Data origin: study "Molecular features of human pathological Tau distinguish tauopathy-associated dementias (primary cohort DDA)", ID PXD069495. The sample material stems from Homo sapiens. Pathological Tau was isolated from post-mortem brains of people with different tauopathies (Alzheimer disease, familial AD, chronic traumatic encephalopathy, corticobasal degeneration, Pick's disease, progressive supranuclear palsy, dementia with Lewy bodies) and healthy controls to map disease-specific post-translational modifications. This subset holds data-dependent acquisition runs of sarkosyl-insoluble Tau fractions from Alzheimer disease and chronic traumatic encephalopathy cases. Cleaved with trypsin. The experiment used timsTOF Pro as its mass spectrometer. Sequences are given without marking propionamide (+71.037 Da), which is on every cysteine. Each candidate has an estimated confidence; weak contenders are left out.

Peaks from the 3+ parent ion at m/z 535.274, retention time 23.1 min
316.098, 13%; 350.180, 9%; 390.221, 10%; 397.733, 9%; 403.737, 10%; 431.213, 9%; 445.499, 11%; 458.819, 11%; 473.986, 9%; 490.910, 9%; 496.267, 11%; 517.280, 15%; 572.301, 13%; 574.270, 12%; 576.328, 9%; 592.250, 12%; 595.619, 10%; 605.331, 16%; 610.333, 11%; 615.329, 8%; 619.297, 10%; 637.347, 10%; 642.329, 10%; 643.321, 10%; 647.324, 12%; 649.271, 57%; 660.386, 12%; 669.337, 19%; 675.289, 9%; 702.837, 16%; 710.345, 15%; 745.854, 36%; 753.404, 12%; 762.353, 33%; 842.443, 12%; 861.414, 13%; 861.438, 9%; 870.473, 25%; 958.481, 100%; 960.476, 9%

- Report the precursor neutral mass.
  With 1.00728 as the proton mass, (m/z − 1.00728) × 3 = 1602.800 Da.

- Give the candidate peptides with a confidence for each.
  IAEM(+15.99)GKPVLGENCR (99%)

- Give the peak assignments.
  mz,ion
958.481,y8
649.271,y5
745.854,y13++
762.353,y6
710.345,y12++
572.301,y10++
861.414,y7
592.250,y4
842.443,b8
431.213,y7++

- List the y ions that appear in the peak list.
  y4, y5, y6, y7, y8, y10, y12 and y13.